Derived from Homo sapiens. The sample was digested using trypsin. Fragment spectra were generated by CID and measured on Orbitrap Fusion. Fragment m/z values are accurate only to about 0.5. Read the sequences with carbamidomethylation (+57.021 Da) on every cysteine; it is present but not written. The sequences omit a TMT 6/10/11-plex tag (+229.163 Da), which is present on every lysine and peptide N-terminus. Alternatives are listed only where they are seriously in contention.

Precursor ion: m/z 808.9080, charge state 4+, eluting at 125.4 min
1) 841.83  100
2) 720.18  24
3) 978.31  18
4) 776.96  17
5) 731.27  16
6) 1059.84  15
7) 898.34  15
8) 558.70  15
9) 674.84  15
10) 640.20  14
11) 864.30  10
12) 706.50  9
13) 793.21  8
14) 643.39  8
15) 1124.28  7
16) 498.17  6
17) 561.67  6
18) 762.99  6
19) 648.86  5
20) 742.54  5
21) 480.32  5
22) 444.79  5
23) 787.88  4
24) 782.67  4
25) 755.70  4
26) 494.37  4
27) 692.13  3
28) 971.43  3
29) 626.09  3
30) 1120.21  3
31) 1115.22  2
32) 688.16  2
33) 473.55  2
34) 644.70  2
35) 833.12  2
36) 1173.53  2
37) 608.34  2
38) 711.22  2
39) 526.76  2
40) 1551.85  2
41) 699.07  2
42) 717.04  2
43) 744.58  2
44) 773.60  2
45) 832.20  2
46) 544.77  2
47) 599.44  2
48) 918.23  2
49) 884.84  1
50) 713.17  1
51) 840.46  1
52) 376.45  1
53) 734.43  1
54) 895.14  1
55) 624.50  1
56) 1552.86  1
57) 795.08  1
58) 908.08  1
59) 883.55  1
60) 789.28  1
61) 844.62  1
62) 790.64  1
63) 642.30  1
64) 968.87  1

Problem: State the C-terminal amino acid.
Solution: That is lysine (K).

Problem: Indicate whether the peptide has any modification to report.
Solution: Yes. On the peptide: oxidation on M5.

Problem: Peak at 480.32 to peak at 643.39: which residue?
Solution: Gap: 163.07 | Match: tyrosine (Y) | Residue mass: 163.06

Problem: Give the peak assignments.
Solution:
692.13  y10^2
742.54  y11^2
793.21  y12^2
841.83  y13^2
898.34  y14^2
978.31  y15^2
1059.84  y16^2
1124.28  y17^2
864.30  y20^3
480.32  b2
643.39  b3
558.70  b7^2
640.20  b8^2
720.18  b9^2
1120.21  b17^2
1115.22  y17-H2O^2

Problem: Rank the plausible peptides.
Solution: LHYPM(+15.99)VEYCIPTTSGEDVRDFTK (high, 99%)

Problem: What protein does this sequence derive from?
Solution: Utrophin (UTRN, P46939), residues 3109 to 3131.